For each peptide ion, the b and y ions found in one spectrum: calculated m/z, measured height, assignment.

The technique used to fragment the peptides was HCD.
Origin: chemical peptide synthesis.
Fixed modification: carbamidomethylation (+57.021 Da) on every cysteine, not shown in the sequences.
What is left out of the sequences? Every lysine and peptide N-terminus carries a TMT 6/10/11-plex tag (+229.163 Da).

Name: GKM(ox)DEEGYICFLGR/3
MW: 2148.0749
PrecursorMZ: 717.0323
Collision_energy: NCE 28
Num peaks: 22
175.119 25 y_1
232.140 7 y_2
287.192 2 b_1
322.728 8 b_2²⁺
345.224 4 y_3
396.246 6 b_3²⁺
453.760 100 b_4²⁺
492.293 6 y_4
518.281 21 b_5²⁺
582.802 25 b_6²⁺
611.313 12 b_7²⁺
692.845 27 b_8²⁺
749.387 24 b_9²⁺
765.408 10 y_6
829.402 15 b_10²⁺
902.936 7 b_11²⁺
928.471 10 y_7
959.478 6 b_12²⁺
985.492 13 y_8
987.989 8 b_13²⁺
1114.535 6 y_9
1243.578 22 y_10

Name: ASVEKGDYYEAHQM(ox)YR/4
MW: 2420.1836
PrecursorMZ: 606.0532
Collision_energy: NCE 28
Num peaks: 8
375.671 33 y_5²⁺
411.190 67 y_6²⁺
573.332 100 b_7²⁺
613.276 33 y_4
654.864 67 b_8²⁺
736.395 33 b_9²⁺
800.917 67 b_10²⁺
836.435 67 b_11²⁺

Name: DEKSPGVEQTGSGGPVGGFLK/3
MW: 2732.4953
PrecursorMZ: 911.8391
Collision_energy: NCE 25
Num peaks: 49
345.197 18 b_1
376.276 26 y_1
416.252 5 b_3²⁺
459.768 13 b_4²⁺
473.800 24 y_7²⁺
474.240 3 b_2
489.360 18 y_2
502.311 14 y_8²⁺
530.821 5 y_9²⁺
574.337 6 y_10²⁺
586.340 18 b_7²⁺
602.848 10 y_11²⁺
636.428 8 y_3
650.861 43 b_8²⁺
653.372 13 y_12²⁺
693.450 25 y_4
714.890 39 b_9²⁺
717.401 7 y_13²⁺
750.471 76 y_5
765.414 56 b_10²⁺
781.922 5 y_14²⁺
793.925 33 b_11²⁺
837.441 50 b_12²⁺
849.540 7 y_6
865.952 43 b_13²⁺
894.462 100 b_14²⁺
908.494 26 y_17²⁺
918.530 14 b_4
942.989 7 b_15²⁺
946.592 46 y_7
952.010 7 y_18²⁺
992.523 97 b_16²⁺
1003.614 24 y_8
1021.034 31 b_17²⁺
1049.544 15 b_18²⁺
1060.635 29 y_9
1123.079 24 b_19²⁺
1130.639 10 y_19²⁺
1147.667 13 y_10
1171.672 10 b_7
1179.621 26 b_20²⁺
1195.160 22 y_20²⁺
1204.689 32 y_11
1300.715 9 b_8
1305.736 17 y_12
1428.773 10 b_9
1433.795 8 y_13
1562.838 6 y_14
1787.918 4 b_14

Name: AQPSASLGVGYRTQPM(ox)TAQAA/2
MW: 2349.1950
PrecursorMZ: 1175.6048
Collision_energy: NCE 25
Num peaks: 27
289.151 4 y_3
301.207 28 b_1
429.266 100 b_2
526.319 3 b_3
613.351 6 b_4
684.388 13 b_5
705.324 25 y_7
771.420 13 b_6
823.447 10 b_14²⁺
833.382 3 y_8
884.504 19 b_7
941.525 6 b_8
945.491 9 b_16²⁺
961.475 10 y_19²⁺
996.015 12 b_17²⁺
1025.505 9 y_20²⁺
1031.533 19 b_18²⁺
1040.594 18 b_9
1090.531 4 y_10
1095.562 42 b_19²⁺
1097.615 4 b_10
1131.081 62 b_20²⁺
1310.616 13 y_12
1416.780 4 b_12
1466.706 10 y_14
1645.886 9 b_14
1921.944 10 y_19